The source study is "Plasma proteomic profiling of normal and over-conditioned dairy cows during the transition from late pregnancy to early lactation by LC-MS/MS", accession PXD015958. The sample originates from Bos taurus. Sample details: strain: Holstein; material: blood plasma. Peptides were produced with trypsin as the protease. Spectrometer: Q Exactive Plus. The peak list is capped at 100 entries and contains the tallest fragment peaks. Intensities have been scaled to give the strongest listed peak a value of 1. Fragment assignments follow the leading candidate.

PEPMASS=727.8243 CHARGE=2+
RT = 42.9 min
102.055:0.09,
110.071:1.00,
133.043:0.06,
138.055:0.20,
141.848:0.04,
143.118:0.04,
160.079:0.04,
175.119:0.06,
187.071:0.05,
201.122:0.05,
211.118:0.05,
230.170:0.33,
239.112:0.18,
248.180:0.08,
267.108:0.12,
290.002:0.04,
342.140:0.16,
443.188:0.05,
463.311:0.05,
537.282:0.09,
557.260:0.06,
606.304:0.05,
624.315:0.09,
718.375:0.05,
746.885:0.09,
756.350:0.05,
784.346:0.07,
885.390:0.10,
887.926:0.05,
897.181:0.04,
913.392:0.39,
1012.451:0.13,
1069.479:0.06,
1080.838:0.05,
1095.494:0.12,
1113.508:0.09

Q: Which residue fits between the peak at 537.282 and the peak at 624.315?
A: Gap 87.033: serine (S), residue mass 87.032.

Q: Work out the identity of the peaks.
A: 342.14 -> y3, 443.19 -> y4, 537.28 -> b3, 624.32 -> b4, 784.35 -> b5, 913.39 -> b6, 1012.45 -> b7, 1113.51 -> b8, 187.07 -> y2-H2O, 606.30 -> b4-H2O, 1095.49 -> b8-H2O, 756.35 -> a5, 885.39 -> a6, 201.12 -> VT internal, 211.12 -> TH-CO internal, 239.11 -> TH internal, 267.11 -> HE internal, 102.06 -> immonium E, 110.07 -> immonium H, 133.04 -> immonium C(cam), 230.17 -> whole tag

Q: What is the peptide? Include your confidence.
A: (tmt)-GSYSC(cam)EVTHEG
Match probability: 0.99
Alternative assignments: none close

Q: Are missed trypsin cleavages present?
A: No site was missed.

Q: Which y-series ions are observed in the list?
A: y3 and y4.

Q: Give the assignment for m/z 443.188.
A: m/z 443.188 is due to y4, that is, the last 4 residues (THEG), charge 1+.

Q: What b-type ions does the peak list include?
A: b3, b4, b5, b6, b7 and b8.